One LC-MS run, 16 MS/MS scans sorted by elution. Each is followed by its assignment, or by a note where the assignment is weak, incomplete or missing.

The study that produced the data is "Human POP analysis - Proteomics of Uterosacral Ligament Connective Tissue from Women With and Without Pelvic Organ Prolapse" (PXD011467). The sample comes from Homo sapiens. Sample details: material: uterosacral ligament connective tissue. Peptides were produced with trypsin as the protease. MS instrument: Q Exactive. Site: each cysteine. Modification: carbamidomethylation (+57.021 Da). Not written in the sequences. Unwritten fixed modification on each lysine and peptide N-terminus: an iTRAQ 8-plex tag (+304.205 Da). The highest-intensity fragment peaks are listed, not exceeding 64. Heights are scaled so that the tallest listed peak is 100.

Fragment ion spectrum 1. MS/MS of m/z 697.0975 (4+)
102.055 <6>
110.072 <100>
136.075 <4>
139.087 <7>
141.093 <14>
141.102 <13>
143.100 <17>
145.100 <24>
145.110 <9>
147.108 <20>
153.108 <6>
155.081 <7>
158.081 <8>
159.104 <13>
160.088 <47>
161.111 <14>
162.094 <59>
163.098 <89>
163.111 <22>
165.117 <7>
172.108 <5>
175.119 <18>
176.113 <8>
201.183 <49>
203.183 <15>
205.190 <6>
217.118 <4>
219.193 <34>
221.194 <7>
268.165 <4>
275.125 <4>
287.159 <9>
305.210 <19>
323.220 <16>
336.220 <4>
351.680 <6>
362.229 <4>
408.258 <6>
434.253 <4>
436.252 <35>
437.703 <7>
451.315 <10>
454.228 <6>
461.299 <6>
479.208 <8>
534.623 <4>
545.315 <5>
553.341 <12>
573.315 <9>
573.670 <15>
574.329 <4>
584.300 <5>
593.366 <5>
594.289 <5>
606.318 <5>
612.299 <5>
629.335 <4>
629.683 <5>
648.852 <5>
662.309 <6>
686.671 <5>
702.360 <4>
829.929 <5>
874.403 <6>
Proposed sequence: MHEGDEGPGHHHKPGLGEGTP at M+1 0.45
Assigned peaks:
217.118 → y(2)+
648.852 → y(10)++
436.252 → b(1)+
573.315 → b(2)+
287.159 → b(2)++
702.360 → b(3)+
351.680 → b(3)++
874.403 → b(5)+
437.703 → b(5)++
686.671 → b(13)+++
612.299 → y(7)-H2O+
408.258 → a(1)+
545.315 → a(2)+
268.165 → internal PGL
454.228 → internal PGLGE
102.055 → imm(E)
110.072 → imm(H)
305.210 → whole tag

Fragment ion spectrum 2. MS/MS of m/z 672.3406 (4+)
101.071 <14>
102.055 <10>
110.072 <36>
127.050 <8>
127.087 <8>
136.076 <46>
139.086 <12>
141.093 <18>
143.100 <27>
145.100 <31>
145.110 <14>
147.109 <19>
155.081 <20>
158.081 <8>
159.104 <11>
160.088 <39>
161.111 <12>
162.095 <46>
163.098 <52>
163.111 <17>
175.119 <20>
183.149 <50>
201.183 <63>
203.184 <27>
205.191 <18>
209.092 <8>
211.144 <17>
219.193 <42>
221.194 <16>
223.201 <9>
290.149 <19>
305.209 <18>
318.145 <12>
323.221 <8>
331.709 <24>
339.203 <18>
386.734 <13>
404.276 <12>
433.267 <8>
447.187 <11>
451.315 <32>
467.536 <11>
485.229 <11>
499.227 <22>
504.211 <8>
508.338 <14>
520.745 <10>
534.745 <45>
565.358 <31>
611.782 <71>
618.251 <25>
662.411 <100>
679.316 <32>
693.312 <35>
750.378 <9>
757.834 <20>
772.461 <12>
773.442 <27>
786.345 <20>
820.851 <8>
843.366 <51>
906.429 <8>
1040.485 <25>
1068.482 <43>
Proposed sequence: RCESCAPGYEGNPIQPGGK at M+1 0.99
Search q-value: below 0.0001; Residues whose order the peaks leave open: R1-E3, S4-C5, P7-G8, P13-Q15
Assigned peaks:
451.315 → y(1)+
508.338 → y(2)+
565.358 → y(3)+
662.411 → y(4)+
331.709 → y(4)++
750.378 → b(3)+
499.227 → b(5)++
1068.482 → b(6)+
534.745 → b(6)++
611.782 → b(8)++
693.312 → b(9)++
757.834 → b(10)++
786.345 → b(11)++
843.366 → b(12)++
773.442 → y(5)-NH3+
1040.485 → a(6)+
318.145 → internal PGY
339.203 → internal PIQ
447.187 → internal PGYE
618.251 → internal PGYEGN
101.071 → imm(Q)
102.055 → imm(E)
136.076 → imm(Y)
305.209 → whole tag

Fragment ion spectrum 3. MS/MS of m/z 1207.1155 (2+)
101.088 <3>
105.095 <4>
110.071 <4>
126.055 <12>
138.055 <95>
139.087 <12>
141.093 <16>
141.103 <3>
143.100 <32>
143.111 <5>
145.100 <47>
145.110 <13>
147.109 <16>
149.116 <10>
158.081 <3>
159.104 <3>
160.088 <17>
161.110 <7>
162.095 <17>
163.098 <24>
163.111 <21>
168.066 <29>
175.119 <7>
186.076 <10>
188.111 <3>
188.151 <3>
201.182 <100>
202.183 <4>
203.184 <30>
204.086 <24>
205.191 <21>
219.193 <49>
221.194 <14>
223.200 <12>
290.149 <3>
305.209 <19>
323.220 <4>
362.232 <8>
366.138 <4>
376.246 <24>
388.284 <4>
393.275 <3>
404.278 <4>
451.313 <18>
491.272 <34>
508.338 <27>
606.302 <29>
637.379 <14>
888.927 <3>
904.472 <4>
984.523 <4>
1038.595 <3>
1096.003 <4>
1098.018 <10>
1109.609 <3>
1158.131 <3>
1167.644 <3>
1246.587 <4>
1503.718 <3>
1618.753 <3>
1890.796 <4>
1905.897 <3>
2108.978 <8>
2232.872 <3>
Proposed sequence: ADDKETCFAEEGK at M+1 0.90
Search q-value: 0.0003; Residues whose order the peaks leave open: T6-C7, F8-E10
Assigned peaks:
451.313 → y(1)+
508.338 → y(2)+
637.379 → y(3)+
984.523 → y(6)+
376.246 → b(1)+
491.272 → b(2)+
606.302 → b(3)+
1038.595 → b(4)+
1167.644 → b(5)+
305.209 → whole tag

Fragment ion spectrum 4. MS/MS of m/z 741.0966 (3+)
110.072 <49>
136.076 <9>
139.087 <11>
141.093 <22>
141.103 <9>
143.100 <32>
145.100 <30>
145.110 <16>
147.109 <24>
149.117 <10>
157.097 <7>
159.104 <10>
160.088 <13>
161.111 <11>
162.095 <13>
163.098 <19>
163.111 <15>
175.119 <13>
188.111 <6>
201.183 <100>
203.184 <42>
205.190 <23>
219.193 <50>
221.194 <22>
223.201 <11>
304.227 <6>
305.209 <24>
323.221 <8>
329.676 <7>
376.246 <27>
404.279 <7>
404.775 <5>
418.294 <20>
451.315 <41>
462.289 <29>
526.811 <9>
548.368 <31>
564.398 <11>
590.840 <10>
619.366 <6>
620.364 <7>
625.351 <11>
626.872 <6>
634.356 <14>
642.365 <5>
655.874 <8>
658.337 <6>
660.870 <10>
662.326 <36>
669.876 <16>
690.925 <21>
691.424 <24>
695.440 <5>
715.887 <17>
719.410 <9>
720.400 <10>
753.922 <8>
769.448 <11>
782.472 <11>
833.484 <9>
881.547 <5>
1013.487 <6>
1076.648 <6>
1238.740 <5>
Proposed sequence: AKDEQSAVSMLK at M+2 0.99
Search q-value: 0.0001; Residues whose order the peaks leave open: none
Assigned peaks:
451.315 → y(1)+
564.398 → y(2)+
695.440 → y(3)+
782.472 → y(4)+
881.547 → y(5)+
376.246 → b(1)+
404.775 → b(2)++
462.289 → b(3)++
526.811 → b(4)++
590.840 → b(5)++
634.356 → b(6)++
669.876 → b(7)++
719.410 → b(8)++
625.351 → b(6)-H2O++
660.870 → b(7)-H2O++
753.922 → b(9)-H2O++
305.209 → whole tag

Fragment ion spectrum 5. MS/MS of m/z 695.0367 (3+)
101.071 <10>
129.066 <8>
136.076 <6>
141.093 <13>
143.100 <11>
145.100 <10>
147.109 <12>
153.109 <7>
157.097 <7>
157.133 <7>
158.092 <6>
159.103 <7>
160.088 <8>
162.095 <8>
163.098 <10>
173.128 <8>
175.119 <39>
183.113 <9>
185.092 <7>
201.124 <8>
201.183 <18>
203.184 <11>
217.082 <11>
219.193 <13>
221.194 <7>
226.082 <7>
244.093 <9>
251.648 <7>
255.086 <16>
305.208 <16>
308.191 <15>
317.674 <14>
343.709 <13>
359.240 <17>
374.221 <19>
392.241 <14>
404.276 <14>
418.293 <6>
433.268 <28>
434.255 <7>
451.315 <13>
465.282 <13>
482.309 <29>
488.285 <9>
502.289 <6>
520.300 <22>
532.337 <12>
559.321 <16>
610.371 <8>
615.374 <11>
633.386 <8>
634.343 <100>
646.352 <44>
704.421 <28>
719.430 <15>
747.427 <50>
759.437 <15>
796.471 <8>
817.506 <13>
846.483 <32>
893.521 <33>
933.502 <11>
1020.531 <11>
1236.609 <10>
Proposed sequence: SQNIVTDSSSLSAEAIR at M+1 0.99
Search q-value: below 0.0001; Residues whose order the peaks leave open: T6-D7, A15-I16
Assigned peaks:
175.119 → y(1)+
359.240 → y(3)+
488.285 → y(4)+
559.321 → y(5)+
646.352 → y(6)+
759.437 → y(7)+
933.502 → y(9)+
1020.531 → y(10)+
1236.609 → y(12)+
392.241 → b(1)+
520.300 → b(2)+
634.343 → b(3)+
747.427 → b(4)+
158.092 → y(1)-NH3+
502.289 → b(2)-H2O+
719.430 → a(4)+
173.128 → internal VT-CO
183.113 → internal VT-H2O
201.124 → internal VT
217.082 → internal TD
101.071 → imm(Q)

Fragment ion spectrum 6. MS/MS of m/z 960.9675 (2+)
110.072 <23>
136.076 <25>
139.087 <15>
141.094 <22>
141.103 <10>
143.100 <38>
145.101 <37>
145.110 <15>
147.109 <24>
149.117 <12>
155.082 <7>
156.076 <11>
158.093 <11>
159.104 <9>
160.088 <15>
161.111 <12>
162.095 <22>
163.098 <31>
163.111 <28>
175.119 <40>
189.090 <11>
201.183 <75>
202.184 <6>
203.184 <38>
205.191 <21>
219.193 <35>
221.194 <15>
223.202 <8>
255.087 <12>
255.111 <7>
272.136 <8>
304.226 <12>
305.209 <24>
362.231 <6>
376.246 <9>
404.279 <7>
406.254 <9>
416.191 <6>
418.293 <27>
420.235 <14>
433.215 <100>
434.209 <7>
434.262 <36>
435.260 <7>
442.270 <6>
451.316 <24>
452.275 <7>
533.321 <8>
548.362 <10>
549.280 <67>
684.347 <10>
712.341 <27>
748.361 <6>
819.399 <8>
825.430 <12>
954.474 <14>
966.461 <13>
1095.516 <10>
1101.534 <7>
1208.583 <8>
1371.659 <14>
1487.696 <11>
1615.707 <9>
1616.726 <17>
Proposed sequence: EDYIEFASLDGSNR at M+1 0.99
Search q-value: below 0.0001; Residues whose order the peaks leave open: S8-D10, G11-N13
Assigned peaks:
175.119 → y(1)+
433.215 → y(4)+
748.361 → y(7)+
819.399 → y(8)+
966.461 → y(9)+
1095.516 → y(10)+
1208.583 → y(11)+
1371.659 → y(12)+
434.262 → b(1)+
549.280 → b(2)+
712.341 → b(3)+
825.430 → b(4)+
954.474 → b(5)+
1101.534 → b(6)+
1487.696 → b(10)+
158.093 → y(1)-NH3+
272.136 → y(2)-NH3+
416.191 → y(4)-NH3+
406.254 → a(1)+
684.347 → a(3)+
136.076 → imm(Y)

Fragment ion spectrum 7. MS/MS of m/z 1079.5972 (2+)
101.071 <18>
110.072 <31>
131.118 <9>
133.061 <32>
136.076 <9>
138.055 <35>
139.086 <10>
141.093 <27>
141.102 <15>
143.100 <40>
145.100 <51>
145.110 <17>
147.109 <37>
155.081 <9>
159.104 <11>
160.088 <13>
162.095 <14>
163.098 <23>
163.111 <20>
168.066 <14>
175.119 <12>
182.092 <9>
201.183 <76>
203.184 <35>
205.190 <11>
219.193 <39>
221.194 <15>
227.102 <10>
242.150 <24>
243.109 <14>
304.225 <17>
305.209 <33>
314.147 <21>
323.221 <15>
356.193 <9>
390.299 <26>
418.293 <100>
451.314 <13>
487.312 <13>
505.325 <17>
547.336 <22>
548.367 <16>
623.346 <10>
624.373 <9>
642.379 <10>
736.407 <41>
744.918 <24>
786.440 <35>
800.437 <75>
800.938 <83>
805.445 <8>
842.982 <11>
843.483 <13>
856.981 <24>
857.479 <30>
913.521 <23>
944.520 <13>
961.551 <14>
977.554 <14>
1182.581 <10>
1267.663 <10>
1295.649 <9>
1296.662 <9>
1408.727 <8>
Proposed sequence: ISHYRPWINQILQAN at M+1 0.98
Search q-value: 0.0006; Residues whose order the peaks leave open: P6-W7, Q10-I11, L12-Q13
Assigned peaks:
133.061 → y(1)+
800.437 → y(7)+
913.521 → y(8)+
418.293 → b(1)+
505.325 → b(2)+
642.379 → b(3)+
805.445 → b(4)+
961.551 → b(5)+
736.407 → b(9)++
856.981 → b(11)++
977.554 → b(13)++
314.147 → y(3)-H2O+
487.312 → b(2)-H2O+
624.373 → b(3)-H2O+
944.520 → b(5)-NH3+
390.299 → a(1)+
356.193 → internal INQ
101.071 → imm(Q)
110.072 → imm(H)
136.076 → imm(Y)
857.479 → b(11)++ isotope

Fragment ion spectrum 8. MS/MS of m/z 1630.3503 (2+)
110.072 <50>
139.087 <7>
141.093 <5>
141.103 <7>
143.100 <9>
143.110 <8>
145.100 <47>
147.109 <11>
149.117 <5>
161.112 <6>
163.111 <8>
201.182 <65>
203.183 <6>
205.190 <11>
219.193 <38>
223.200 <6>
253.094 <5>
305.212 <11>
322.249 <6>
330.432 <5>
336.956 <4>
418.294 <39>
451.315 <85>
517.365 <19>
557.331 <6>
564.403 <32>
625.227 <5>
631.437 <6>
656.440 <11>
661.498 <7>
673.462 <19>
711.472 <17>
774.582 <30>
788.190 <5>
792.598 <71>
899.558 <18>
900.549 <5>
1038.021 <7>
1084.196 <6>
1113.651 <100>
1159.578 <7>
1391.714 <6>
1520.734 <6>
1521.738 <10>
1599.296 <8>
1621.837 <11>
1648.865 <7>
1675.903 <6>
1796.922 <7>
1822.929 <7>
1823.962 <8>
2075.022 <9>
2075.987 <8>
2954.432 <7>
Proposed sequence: LVRPEVDVMCTAFHDNEETFLK at M+1 0.98
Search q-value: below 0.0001; Residues whose order the peaks leave open: P4-E5, V6-D7, V8-A12, H14-D15, N16-E17, E18-T19
Assigned peaks:
451.315 → y(1)+
564.403 → y(2)+
711.472 → y(3)+
418.294 → b(1)+
517.365 → b(2)+
673.462 → b(3)+
899.558 → b(5)+
1113.651 → b(7)+
1675.903 → b(12)+
1822.929 → b(13)+
2075.022 → b(15)+
1038.021 → b(15)++
1159.578 → b(17)++
656.440 → b(3)-NH3+
253.094 → internal HD
110.072 → imm(H)
305.212 → whole tag

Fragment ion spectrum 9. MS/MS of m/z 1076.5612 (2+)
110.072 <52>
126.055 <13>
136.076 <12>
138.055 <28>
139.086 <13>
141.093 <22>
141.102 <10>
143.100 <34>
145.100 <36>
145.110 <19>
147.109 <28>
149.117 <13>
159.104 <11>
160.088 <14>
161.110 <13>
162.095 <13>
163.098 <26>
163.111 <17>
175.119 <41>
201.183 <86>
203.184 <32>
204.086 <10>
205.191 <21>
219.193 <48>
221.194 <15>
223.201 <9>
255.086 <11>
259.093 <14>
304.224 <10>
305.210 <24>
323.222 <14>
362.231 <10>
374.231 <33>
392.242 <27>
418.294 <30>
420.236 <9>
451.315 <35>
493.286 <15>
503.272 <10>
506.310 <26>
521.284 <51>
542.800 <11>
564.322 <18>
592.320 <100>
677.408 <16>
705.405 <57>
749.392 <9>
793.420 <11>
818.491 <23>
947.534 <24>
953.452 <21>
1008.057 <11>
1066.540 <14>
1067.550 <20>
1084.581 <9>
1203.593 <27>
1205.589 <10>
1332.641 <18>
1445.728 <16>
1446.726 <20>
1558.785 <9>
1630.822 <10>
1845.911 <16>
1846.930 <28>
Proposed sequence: SEAIIEHLCASEFALR at M+2 0.99
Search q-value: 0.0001; Residues whose order the peaks leave open: A10-E12, F13-L15
Assigned peaks:
175.119 → y(1)+
506.310 → y(4)+
793.420 → y(7)+
953.452 → y(8)+
1066.540 → y(9)+
1203.593 → y(10)+
1332.641 → y(11)+
1445.728 → y(12)+
1558.785 → y(13)+
392.242 → b(1)+
521.284 → b(2)+
592.320 → b(3)+
705.405 → b(4)+
818.491 → b(5)+
947.534 → b(6)+
1084.581 → b(7)+
503.272 → b(2)-H2O+
749.392 → b(11)-H2O++
493.286 → a(2)+
564.322 → a(3)+
677.408 → a(4)+
110.072 → imm(H)
1067.550 → y(9)+ isotope
1446.726 → y(12)+ isotope

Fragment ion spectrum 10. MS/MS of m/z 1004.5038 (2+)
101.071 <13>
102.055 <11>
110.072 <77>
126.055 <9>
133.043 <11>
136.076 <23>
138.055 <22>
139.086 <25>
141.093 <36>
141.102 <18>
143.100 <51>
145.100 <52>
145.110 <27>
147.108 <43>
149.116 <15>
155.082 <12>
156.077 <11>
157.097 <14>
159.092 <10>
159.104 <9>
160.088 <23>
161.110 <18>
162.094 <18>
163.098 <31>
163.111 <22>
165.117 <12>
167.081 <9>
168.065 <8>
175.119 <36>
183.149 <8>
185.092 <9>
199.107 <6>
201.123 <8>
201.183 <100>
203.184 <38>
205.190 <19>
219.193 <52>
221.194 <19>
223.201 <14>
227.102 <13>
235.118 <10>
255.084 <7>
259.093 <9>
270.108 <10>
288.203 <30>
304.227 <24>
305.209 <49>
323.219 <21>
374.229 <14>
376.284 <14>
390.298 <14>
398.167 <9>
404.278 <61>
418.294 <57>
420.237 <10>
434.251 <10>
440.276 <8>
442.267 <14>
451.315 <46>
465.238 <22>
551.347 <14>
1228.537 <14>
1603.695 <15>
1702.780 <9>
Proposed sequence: VFLDCCNYITELR at M+1 0.70
Assigned peaks:
175.119 → y(1)+
288.203 → y(2)+
1228.537 → y(9)+
1603.695 → y(12)+
404.278 → b(1)+
551.347 → b(2)+
1702.780 → b(11)-NH3+
376.284 → a(1)+
102.055 → imm(E)
133.043 → imm(C(cam))
136.076 → imm(Y)
305.209 → whole tag

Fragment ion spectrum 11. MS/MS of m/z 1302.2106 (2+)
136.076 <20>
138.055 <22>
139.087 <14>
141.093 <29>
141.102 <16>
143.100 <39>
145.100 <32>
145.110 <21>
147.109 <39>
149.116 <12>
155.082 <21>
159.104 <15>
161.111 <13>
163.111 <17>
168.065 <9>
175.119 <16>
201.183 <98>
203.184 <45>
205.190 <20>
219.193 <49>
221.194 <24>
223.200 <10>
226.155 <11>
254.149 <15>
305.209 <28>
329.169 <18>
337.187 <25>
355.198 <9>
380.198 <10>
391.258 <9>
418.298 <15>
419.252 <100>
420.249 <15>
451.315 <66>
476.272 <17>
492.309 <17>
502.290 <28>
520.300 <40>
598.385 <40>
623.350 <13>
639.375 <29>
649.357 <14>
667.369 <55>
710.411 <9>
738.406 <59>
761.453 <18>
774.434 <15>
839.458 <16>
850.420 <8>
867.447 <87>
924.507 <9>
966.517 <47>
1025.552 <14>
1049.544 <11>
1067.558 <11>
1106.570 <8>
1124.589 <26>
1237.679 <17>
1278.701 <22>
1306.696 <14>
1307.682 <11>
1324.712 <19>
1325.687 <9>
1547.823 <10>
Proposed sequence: NTFAEVTGLSPGVTYYFK at M+1 0.99
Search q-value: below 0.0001; Residues whose order the peaks leave open: P11-V13
Assigned peaks:
451.315 → y(1)+
598.385 → y(2)+
761.453 → y(3)+
924.507 → y(4)+
1025.552 → y(5)+
1278.701 → y(8)+
419.252 → b(1)+
520.300 → b(2)+
667.369 → b(3)+
738.406 → b(4)+
867.447 → b(5)+
966.517 → b(6)+
1067.558 → b(7)+
1124.589 → b(8)+
1237.679 → b(9)+
1324.712 → b(10)+
502.290 → b(2)-H2O+
649.357 → b(3)-H2O+
850.420 → b(5)-NH3+
1049.544 → b(7)-H2O+
1106.570 → b(8)-H2O+
1306.696 → b(10)-H2O+
1307.682 → b(10)-NH3+
391.258 → a(1)+
492.309 → a(2)+
639.375 → a(3)+
710.411 → a(4)+
839.458 → a(5)+
155.082 → internal PG
254.149 → internal PGV
355.198 → internal GLSP
136.076 → imm(Y)
305.209 → whole tag

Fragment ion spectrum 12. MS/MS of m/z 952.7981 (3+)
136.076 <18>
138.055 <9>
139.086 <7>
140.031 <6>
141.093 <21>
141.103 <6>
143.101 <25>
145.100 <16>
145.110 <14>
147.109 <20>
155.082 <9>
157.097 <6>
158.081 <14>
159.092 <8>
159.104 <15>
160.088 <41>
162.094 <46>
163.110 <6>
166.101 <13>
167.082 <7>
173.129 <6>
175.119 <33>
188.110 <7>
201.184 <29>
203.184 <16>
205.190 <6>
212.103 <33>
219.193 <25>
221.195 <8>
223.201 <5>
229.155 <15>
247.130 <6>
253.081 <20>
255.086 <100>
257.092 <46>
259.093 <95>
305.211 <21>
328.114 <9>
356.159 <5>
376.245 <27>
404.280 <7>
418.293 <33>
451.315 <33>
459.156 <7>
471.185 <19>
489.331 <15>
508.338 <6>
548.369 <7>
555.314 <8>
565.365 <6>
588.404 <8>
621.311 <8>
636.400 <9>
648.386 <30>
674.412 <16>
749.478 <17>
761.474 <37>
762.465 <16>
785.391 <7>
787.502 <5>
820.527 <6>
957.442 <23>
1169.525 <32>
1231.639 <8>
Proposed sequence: TLEIPGNSDPNMIPDGDFNSYVR at M+1 0.80
Assigned peaks:
175.119 → y(1)+
785.391 → y(6)+
957.442 → y(8)+
1169.525 → y(10)+
648.386 → b(3)+
761.474 → b(4)+
1231.639 → b(9)+
136.076 → imm(Y)
305.211 → whole tag

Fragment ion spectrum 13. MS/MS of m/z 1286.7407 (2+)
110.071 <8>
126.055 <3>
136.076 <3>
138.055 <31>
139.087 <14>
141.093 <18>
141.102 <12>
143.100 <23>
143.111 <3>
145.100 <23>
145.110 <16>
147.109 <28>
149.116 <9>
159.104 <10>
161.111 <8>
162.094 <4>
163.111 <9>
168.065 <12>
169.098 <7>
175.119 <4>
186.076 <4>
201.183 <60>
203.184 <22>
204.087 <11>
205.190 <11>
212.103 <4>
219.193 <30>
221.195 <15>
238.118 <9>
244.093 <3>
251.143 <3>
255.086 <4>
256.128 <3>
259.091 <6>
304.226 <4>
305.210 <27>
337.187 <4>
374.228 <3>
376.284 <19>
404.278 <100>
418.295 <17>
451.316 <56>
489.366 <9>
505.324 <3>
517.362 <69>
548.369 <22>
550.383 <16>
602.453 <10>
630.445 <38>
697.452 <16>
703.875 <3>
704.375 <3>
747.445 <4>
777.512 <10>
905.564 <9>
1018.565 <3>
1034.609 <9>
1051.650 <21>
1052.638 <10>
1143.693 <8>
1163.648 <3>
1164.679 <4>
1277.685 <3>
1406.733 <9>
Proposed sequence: VLIFQEENEIPASVFVK at M+2 0.99
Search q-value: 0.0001; Residues whose order the peaks leave open: P11-V14
Assigned peaks:
451.316 → y(1)+
550.383 → y(2)+
697.452 → y(3)+
1051.650 → y(7)+
404.278 → b(1)+
517.362 → b(2)+
630.445 → b(3)+
777.512 → b(4)+
905.564 → b(5)+
1034.609 → b(6)+
1163.648 → b(7)+
1277.685 → b(8)+
1406.733 → b(9)+
376.284 → a(1)+
489.366 → a(2)+
602.453 → a(3)+
141.102 → internal PA-CO
169.098 → internal PA
238.118 → internal PAS-H2O
244.093 → internal EN
256.128 → internal PAS
259.091 → internal EE
305.210 → whole tag

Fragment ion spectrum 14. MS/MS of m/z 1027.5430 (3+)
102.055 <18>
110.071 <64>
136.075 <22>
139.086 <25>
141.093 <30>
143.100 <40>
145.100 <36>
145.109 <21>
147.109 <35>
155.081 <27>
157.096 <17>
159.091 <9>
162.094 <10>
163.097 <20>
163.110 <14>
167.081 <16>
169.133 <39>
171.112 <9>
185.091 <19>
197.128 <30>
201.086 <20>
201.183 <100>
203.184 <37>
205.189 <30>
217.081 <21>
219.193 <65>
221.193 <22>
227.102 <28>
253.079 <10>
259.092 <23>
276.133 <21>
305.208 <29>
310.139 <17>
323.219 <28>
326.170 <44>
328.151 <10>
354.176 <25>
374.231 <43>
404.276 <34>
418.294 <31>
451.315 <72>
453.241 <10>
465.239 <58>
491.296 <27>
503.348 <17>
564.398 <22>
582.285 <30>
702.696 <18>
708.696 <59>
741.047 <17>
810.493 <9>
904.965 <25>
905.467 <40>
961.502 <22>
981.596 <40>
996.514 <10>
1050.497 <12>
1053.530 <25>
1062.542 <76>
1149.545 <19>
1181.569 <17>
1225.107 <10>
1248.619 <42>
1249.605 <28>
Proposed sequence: NAIDDGCVVPGAGAVEVAMAEALIK at M+2 0.55; or N(+0.98)AIDDGCVVPGAGAVEVAMAEALIK at M+1 0.05
The extra dalton could be deamidation or an isotope peak.
Assigned peaks for the leading candidate:
451.315 → y(1)+
564.398 → y(2)+
1149.545 → b(8)+
1248.619 → b(9)+
102.055 → imm(E)

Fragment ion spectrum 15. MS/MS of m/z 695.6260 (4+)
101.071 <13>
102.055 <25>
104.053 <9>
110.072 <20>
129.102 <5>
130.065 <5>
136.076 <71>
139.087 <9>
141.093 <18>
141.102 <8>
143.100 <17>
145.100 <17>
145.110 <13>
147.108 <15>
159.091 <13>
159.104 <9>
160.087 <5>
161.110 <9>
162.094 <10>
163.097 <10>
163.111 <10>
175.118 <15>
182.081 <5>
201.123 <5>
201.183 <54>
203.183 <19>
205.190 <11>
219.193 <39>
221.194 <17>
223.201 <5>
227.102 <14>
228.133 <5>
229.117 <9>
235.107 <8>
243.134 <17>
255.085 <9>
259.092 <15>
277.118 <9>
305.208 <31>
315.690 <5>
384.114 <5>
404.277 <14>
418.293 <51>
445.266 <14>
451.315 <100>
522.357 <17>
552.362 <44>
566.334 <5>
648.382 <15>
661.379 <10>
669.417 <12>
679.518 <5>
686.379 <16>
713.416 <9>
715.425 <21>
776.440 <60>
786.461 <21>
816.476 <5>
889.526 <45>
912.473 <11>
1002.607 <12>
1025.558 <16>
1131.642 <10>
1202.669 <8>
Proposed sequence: ITEQLIEAINNGDFEAYTK at M+2 0.80; or ITEQLIEAINN(+0.98)GDFEAYTK at M+1 0.15
The extra dalton could be deamidation or an isotope peak.
Assigned peaks for the leading candidate:
451.315 → y(1)+
552.362 → y(2)+
715.425 → y(3)+
786.461 → y(4)+
418.293 → b(1)+
648.382 → b(3)+
776.440 → b(4)+
889.526 → b(5)+
1002.607 → b(6)+
1131.642 → b(7)+
101.071 → imm(Q)
102.055 → imm(E)
136.076 → imm(Y)
305.208 → whole tag

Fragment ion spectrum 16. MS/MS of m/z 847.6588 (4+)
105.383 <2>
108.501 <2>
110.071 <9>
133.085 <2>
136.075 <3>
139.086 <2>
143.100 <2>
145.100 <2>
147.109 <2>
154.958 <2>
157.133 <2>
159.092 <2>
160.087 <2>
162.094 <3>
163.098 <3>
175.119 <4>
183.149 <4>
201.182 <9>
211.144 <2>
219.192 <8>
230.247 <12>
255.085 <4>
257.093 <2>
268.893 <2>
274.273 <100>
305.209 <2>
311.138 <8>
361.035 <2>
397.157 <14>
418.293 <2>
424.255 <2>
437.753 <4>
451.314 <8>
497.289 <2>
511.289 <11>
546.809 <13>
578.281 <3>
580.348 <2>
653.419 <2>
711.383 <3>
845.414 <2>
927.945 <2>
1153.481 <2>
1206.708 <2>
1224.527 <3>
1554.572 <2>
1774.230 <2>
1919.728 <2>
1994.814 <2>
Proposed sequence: RGENLFAITDEGMDVPLAMEEWHHER at M+1 0.90
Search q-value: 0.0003; Residues whose order the peaks leave open: R1-L5, I8-D10, E11-L17, M19-W22, H23-E25
Assigned peaks:
175.119 → y(1)+
578.281 → y(4)+
1153.481 → y(8)+
1224.527 → y(9)+
437.753 → b(5)++
511.289 → b(6)++
546.809 → b(7)++
711.383 → b(10)++
110.071 → imm(H)
159.092 → imm(W)